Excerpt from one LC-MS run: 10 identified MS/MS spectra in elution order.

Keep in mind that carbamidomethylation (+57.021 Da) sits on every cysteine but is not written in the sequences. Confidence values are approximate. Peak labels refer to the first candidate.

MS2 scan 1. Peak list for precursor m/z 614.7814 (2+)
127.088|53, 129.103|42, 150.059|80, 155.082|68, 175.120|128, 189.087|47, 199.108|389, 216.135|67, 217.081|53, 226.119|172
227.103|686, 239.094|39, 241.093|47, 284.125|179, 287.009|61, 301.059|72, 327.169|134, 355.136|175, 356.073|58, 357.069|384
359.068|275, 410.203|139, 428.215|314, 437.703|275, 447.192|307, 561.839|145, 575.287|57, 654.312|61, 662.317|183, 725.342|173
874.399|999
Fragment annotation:
  150.059 y1+
  447.192 y4+
  575.287 y5+
  662.317 y6+
  874.399 y8+
  437.703 y8++
  226.119 b3+
  284.125 internal GPE
  428.215 internal PDSK
  654.312 internal PEPDSK
Matches:
  AGPEPDSKPEAM: 99%
Chemical formula: C51H81N13O20S; Calculated mass: 1227.5442 Da; Explained intensity: 45%; Backbone bonds with an ion: 6 of 11; Protein: CydA, cytochrome d ubiquinol oxidase, subunit I (cydA, Q577R6); Protein positions: 504-515; Cleavage: one end was not made by the enzyme; Residues the ladder does not order: A1-P3, P5-D6, P9-A11

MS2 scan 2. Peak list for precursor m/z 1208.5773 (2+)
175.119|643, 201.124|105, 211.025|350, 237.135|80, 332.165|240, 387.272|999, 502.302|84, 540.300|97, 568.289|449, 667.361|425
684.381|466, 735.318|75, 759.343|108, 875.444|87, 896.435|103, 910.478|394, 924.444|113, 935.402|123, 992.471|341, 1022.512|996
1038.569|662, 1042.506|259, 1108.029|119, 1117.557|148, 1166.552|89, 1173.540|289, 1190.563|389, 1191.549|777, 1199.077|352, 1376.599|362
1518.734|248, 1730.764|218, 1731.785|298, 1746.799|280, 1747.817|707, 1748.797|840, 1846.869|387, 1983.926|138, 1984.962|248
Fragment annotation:
  175.119 y1+
  684.381 y8+
  910.478 y10+
  1038.569 y11+
  1518.734 y15+
  1747.817 y18+
  1846.869 y19+
  1983.926 y20+
  992.471 y20++
  201.124 b2+
  332.165 b3+
  568.289 b5+
  667.361 b6+
  896.435 b9+
  1376.599 b13+
  1730.764 b16+
  540.300 a5+
  1199.077 prec-NH3++
  237.135 internal VH
Matches:
  SLMVHVGGDN(deam)YSDKPEPLGGGGAR isolated at M+2: 90%
Chemical formula: C102H160N30O36S; Calculated mass: 2413.1332 Da; Explained intensity: 49%; Backbone bonds with an ion: 10 of 23; Protein: Superoxide dismutase [Cu-Zn] (sodC, P15453); Protein positions: 143-166; Residues the ladder does not order: S1-L2, G7-D9, N10-D13, P15-E16, P17-A23

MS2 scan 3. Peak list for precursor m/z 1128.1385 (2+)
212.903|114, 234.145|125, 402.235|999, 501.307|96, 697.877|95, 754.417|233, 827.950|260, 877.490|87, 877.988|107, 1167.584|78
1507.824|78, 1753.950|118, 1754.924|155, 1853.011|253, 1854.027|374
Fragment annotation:
  234.145 y2+
  402.235 y4+
  501.307 y5+
  697.877 b12++
  1507.824 b13+
  754.417 b13++
  827.950 b14++
  1753.950 b15+
  877.490 b15++
  1853.011 b16+
  877.988 b15++ iso1
  1854.027 b16+ iso1
Matches:
  KPVATEYHLQQVIFVVPASK isolated at M+1: 90%
Chemical formula: C106H168N26O28; Calculated mass: 2253.2521 Da; Explained intensity: 89%; Backbone bonds with an ion: 6 of 19; Protein: Peptidyl-prolyl cis-trans isomerase, hypothetical (BruAb1_0703, Q57E56); Protein positions: 168-187; Residues the ladder does not order: K1-V12, P17-A18, S19-K20

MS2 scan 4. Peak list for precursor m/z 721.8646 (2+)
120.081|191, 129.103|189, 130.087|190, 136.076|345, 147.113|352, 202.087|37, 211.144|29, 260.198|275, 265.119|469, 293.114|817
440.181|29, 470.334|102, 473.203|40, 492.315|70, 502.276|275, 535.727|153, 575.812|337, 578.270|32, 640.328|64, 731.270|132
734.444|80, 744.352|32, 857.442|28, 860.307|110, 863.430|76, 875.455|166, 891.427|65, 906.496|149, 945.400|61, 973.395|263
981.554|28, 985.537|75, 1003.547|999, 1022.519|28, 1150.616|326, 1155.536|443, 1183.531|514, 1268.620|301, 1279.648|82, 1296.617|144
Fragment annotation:
  147.113 y1+
  260.198 y2+
  470.334 y4+
  906.496 y8+
  1003.547 y9+
  502.276 y9++
  1150.616 y10+
  575.812 y10++
  1279.648 y11+
  640.328 y11++
  293.114 b2+
  440.181 b3+
  731.270 b6+
  860.307 b7+
  973.395 b8+
  1183.531 b10+
  1296.617 b11+
  129.103 y1-H2O+
  130.087 y1-NH3+
  985.537 y9-H2O+
  265.119 a2+
  945.400 a8+
  1155.536 a10+
  1268.620 a11+
  211.144 internal IP
  120.081 imm(F)
  136.076 imm(Y)
Matches:
  YEFPGDEIPIIK plus a sodium ion in place of a proton (+21.982 Da), site not determined: 90%
Protein: Elongation factor Tu (tuf1, Q2YM08); Protein positions: 156-167

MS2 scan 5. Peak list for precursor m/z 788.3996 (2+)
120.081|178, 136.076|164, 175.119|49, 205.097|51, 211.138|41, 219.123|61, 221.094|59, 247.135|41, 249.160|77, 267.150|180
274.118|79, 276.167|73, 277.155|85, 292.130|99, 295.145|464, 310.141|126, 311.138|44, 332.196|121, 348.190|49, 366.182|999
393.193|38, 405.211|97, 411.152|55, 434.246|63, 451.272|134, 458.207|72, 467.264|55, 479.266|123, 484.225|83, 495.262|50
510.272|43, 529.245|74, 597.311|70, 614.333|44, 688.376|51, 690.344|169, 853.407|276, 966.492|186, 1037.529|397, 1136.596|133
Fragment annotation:
  175.119 y1+
  276.167 y2+
  405.211 y3+
  690.344 y6+
  853.407 y7+
  966.492 y8+
  1037.529 y9+
  1136.596 y10+
  205.097 b2+
  292.130 b3+
  274.118 b3-H2O+
  348.190 internal ALY
  120.081 imm(F)
  136.076 imm(Y)
Matches:
  FGSFVALYGIDETR isolated at M+1: 99%
Chemical formula: C73H107N17O22; Calculated mass: 1573.7777 Da; Explained intensity: 38%; Backbone bonds with an ion: 10 of 13; Protein: Lysine--tRNA ligase (lysS, Q578R8); Protein positions: 526-539; Residues the ladder does not order: F1-G2, G9-D11

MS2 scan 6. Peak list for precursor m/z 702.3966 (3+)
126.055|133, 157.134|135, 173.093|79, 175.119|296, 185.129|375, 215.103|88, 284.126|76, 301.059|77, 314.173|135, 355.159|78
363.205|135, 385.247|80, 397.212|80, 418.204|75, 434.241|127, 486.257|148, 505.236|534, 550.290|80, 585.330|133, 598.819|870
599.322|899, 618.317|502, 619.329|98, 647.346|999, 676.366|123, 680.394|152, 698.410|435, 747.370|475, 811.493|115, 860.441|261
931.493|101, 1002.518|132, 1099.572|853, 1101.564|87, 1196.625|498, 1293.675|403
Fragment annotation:
  175.119 y1+
  418.204 y3+
  505.236 y4+
  618.317 y5+
  747.370 y6+
  860.441 y7+
  931.493 y8+
  1002.518 y9+
  1099.572 y10+
  550.290 y10++
  1196.625 y11+
  598.819 y11++
  1293.675 y12+
  647.346 y12++
  185.129 b2+
  314.173 b3+
  486.257 b5+
  698.410 b7+
  811.493 b8+
  397.212 b4-H2O+
  680.394 b7-H2O+
  157.134 a2+
  173.093 internal TA
  363.205 internal PPPA
  385.247 internal TALV
  434.241 internal PPPAA
  599.322 y11++ iso1
Matches:
  LAETALVLPPPAALEISQDR isolated at M+1: 99%
Chemical formula: C94H158N24O30; Calculated mass: 2103.1576 Da; Explained intensity: 91%; Backbone bonds with an ion: 15 of 19; Protein: N5-carboxyaminoimidazole ribonucleotide synthase (purK, Q57BD6); Protein positions: 89-108; Residues the ladder does not order: L1-A2, T4-A5, L6-V7, Q18-D19

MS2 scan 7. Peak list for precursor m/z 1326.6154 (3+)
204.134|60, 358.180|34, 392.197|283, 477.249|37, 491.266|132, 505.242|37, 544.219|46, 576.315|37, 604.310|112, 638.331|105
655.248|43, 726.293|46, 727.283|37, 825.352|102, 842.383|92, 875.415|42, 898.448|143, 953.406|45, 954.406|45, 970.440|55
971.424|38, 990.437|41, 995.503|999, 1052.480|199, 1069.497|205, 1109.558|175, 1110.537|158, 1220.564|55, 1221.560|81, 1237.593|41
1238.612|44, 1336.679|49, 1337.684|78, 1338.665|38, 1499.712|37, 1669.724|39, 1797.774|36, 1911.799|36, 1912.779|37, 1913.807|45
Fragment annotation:
  204.134 y2+
  392.197 y4+
  491.266 y5+
  638.331 y6+
  898.448 y8+
  995.503 y9+
  1109.558 y10+
  1336.679 y12+
  1499.712 y13+
  544.219 b5+
  842.383 b8+
  970.440 b9+
  1069.497 b10+
  1237.593 b12+
  655.248 b6-NH3+
  726.293 b7-NH3+
  825.352 b8-NH3+
  953.406 b9-NH3+
  1052.480 b10-NH3+
  1220.564 b12-NH3+
  505.242 internal YVQN
  604.310 internal PPYFV
  954.406 b9-NH3+ iso1
  1221.560 b12-NH3+ iso1
  1337.684 y12+ iso1
Matches:
  GDANWQAVQVPAGQTYAWDDNSTYVQNPPYFVGMGK isolated at M+3: 90%
Chemical formula: C179H252N46O56S; Calculated mass: 3973.8006 Da; Explained intensity: 82%; Backbone bonds with an ion: 14 of 35; Protein: Aconitate hydratase (acnA, Q57FS8); Protein positions: 618-653; Residues the ladder does not order: G1-W5, Q6-V8, P11-A12, G13-T23, V25-Q26, P29-Y30, G33-M34, G35-K36

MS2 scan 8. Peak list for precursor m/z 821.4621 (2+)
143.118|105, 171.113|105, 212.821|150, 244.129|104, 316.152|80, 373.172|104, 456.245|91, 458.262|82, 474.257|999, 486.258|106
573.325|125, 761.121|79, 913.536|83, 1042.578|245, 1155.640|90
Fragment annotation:
  474.257 y4+
  573.325 y5+
  913.536 y8+
  1042.578 y9+
  171.113 b2+
  373.172 b4+
  486.258 b5+
  456.245 y4-H2O+
  143.118 a2+
  458.262 a5+
  316.152 internal LSD
Matches:
  GLSDLIEQIVVPTEK isolated at M+1: 99%
Chemical formula: C73H125N17O25; Calculated mass: 1639.9033 Da; Explained intensity: 83%; Backbone bonds with an ion: 7 of 14; Protein: Transcription termination/antitermination protein NusG (nusG, Q57CP3); Protein positions: 30-44; Residues the ladder does not order: G1-L2, S3-D4, Q8-V10, P12-K15

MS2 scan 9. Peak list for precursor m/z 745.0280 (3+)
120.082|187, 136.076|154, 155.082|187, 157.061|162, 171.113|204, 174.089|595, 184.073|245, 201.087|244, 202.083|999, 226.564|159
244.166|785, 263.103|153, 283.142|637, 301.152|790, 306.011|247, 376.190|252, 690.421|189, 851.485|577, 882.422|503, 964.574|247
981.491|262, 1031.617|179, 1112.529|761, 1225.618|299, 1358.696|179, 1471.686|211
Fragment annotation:
  244.166 y2+
  882.422 y7+
  981.491 y8+
  1112.529 y9+
  1225.618 y10+
  1471.686 y12+
  202.083 b2+
  301.152 b3+
  184.073 b2-H2O+
  283.142 b3-H2O+
  174.089 a2+
  171.113 internal VA
  201.087 internal AE
  263.103 internal FD
  376.190 internal LFD
  120.082 imm(F)
Matches:
  NSVAELFDMIMVCHNLNPK isolated at M+1: 90%
Chemical formula: C96H154N26O29S3; Calculated mass: 2231.0537 Da; Explained intensity: 76%; Backbone bonds with an ion: 8 of 18; Protein: Urease subunit alpha 2 (ureC2, Q57CE8); Protein positions: 313-331; Residues the ladder does not order: N1-S2, A4-F7, D8-M9, C13-N17, P18-K19

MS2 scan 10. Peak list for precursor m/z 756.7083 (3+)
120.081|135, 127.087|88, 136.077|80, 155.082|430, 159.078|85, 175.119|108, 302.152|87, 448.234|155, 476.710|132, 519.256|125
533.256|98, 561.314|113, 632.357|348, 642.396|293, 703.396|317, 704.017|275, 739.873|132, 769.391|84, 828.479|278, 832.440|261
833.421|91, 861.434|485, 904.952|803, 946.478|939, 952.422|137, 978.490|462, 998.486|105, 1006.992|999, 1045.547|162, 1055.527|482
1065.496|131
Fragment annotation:
  175.119 y1+
  448.234 y4+
  561.314 y5+
  632.357 y6+
  703.396 y7+
  832.440 y8+
  946.478 y9+
  1045.547 y10+
  861.434 y17++
  904.952 y18++
  978.490 y19++
  1006.992 y20++
  1055.527 y21++
  704.017 y21+++
  159.078 b2+
  998.486 y20-NH3++
  127.087 internal PG-CO
  155.082 internal PG
  302.152 internal PGF
  120.081 imm(F)
Matches:
  GTPGFSGADLANLVNEAALMAAR and a sodium ion in place of a proton (+21.982 Da), position not fixed by the fragments: 90%
Protein: ATP-dependent zinc metalloprotease FtsH (ftsH, Q57BI9); Protein positions: 357-379

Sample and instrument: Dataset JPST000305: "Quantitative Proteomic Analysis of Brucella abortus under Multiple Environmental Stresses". The sample is from Brucella abortus. The sample: strain: 104-M; material: cells. Digestion was done with trypsin. The instrument in this experiment was Q Exactive.